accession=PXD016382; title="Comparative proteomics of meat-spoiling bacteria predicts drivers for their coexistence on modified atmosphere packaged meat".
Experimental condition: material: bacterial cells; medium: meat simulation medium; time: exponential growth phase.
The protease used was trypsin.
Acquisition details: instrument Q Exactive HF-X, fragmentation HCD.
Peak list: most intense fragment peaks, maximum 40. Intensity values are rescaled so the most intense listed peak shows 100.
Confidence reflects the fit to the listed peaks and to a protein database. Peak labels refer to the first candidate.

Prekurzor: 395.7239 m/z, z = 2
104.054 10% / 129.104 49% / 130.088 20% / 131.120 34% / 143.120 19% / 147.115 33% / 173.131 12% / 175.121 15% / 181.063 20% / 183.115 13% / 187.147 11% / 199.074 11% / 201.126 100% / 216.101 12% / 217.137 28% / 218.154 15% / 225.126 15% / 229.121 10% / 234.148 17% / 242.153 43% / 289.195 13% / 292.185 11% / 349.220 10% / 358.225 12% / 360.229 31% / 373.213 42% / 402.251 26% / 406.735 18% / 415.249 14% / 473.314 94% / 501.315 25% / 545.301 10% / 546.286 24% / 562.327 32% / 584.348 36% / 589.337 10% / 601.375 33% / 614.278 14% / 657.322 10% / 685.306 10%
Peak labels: 147.115 is y1 +K, 234.148 is y2 +S, 562.327 is y5 +NTL, 229.121 is b2 +DL, 130.088 is y1-NH3, 545.301 is y5-NH3, 201.126 is a2
Peptide matches:
* DLNTLSK (prob. 85%)
* none of these (prob. 15%)
Calculated mass: 789.4232 Da
Share of listed intensity explained: 23%